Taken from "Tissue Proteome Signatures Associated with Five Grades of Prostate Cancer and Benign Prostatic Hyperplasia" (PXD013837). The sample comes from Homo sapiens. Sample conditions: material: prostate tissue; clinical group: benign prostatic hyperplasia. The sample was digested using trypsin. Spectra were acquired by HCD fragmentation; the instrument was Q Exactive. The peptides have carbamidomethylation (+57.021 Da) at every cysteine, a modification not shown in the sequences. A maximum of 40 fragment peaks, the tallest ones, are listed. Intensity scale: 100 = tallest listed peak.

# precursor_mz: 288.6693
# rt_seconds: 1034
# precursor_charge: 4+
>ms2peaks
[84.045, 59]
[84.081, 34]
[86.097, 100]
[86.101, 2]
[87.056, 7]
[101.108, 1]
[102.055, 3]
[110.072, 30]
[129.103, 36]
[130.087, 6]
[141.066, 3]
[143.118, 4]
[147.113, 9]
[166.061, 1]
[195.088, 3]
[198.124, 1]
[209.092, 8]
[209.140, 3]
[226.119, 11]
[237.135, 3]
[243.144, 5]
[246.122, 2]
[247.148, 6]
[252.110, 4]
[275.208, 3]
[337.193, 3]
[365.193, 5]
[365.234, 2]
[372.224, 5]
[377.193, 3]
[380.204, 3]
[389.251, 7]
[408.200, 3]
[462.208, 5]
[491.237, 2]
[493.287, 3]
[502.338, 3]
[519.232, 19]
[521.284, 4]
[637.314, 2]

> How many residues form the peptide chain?
11 residues in total.

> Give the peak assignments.
* 147.113 = y1
* 275.208 = y2
* 389.251 = y3
* 502.338 = y4
* 365.234 = y7 2+
* 129.103 = y1-H2O
* 130.087 = y1-NH3
* 372.224 = y3-NH3
* 462.208 = b5-H2O
* 519.232 = b6-H2O
* 102.055 = a1
* 195.088 = HG internal
* 209.140 = VH-CO internal
* 237.135 = VH internal
* 243.144 = NK internal
* 252.110 = HGG internal
* 365.193 = HGGL internal
* 84.045 = imm. E-H2O
* 84.081 = imm. K-NH3
* 86.097 = imm. L/I
* 87.056 = imm. N
* 101.108 = imm. K
* 110.072 = imm. H

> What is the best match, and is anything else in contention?
  EGVHGGLINKK	99%

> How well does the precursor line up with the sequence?
Theory gives m/z 288.6687; the error is then +1.9 ppm.

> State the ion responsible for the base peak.
The ion imm. L/I gives the peak at m/z 86.097; it corresponds to the immonium ion of leucine or isoleucine.

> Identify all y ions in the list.
y1, y2, y3, y4 and y7.

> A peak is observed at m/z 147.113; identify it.
You are looking at y1 at m/z 147.113, which corresponds to the last residue (K), charge 1+.